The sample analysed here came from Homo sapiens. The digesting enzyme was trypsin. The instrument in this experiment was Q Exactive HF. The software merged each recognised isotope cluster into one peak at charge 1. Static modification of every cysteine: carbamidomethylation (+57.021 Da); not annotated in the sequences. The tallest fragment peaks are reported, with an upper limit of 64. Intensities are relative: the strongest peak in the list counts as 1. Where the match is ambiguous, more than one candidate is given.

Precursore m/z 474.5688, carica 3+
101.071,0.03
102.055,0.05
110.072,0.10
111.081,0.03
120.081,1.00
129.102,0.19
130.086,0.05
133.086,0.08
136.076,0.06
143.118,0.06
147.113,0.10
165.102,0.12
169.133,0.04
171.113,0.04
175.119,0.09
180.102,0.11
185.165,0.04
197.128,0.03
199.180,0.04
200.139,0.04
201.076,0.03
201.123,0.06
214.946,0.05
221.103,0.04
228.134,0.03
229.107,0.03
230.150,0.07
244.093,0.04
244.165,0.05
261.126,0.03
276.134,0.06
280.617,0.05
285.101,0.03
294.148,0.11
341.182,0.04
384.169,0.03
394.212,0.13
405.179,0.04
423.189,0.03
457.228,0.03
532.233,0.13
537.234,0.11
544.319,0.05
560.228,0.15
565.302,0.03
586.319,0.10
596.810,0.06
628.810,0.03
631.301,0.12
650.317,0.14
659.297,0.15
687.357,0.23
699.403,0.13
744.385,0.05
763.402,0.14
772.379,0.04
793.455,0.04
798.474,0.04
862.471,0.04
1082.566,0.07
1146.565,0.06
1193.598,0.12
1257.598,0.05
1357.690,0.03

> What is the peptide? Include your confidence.
FQM[Oxidation]HVLLNEM[Oxidation]K
Match probability: 0.99

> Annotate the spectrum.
{"120.081": "immonium F", "129.102": "y1-18", "560.228": "b4", "659.297": "b5", "763.402": "y6", "650.317": "y5", "532.233": "a4", "699.403": "y6-64", "631.301": "a5", "294.148": "y2", "537.234": "y4", "110.072": "immonium H", "147.113": "y1", "586.319": "y5-64", "230.150": "y2-64", "1082.566": "y9-64", "1146.565": "y9", "276.134": "b2", "280.617": "b4(2+)", "102.055": "immonium E", "744.385": "a6", "130.086": "y1-17", "798.474": "y7-64", "405.179": "y3-18", "772.379": "b6", "200.139": "int(LN-28)", "244.093": "int(NE)", "862.471": "y7", "285.101": "int(M[Oxidation]H)", "228.134": "int(LN)", "101.071": "immonium Q", "628.810": "y10-18(2+)", "384.169": "int(M[Oxidation]HV)", "423.189": "y3"}

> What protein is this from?
AMP deaminase 2 (AMPD2, Q01433), residues 332 to 342.